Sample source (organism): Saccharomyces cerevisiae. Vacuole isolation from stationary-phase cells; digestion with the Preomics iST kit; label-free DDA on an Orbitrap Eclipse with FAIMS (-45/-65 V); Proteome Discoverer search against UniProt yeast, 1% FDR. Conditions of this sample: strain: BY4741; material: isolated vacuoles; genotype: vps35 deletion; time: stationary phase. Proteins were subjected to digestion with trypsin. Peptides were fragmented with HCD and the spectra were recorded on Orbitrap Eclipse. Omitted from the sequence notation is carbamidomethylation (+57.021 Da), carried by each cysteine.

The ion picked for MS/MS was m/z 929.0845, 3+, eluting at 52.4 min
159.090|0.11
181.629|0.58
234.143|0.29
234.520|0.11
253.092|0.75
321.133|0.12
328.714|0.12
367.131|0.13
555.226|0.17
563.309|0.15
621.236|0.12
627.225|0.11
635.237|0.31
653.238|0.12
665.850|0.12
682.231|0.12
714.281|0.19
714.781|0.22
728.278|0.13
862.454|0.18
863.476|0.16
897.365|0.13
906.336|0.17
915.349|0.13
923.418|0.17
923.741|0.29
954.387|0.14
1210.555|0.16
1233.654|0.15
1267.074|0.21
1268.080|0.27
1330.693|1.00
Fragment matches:
ion	m/z
y2 +SK	234.14
y5 +DTI	563.31
y7 +WI	862.45
y11	1233.65
y12 +P	1330.69
y12++	665.85
y22++	1267.07
b2 +DH	253.09
b3 +N	367.13
b6 +GND	653.24
b8 +YV	915.35
b10++ +GH	555.23
b11++ +C	635.24
b12++ +W	728.28
b8-H2O	897.37
b9-H2O	954.39
parent-NH3+++	923.42
imm(W)	159.09
Best hit: DHNGNDYVGHCWPGNSIWIDTISK, probability 90%
Mass error: -1.2 ppm
Backbone bonds with an ion: 11 of 23
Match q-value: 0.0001
Organism: Saccharomyces cerevisiae
Precursor neutral mass: 2784.232 Da
Order taken from the database: D1-H2, G4-D6, Y7-V8, G9-H10, G14-I17, W18-I19, D20-I22, S23-K24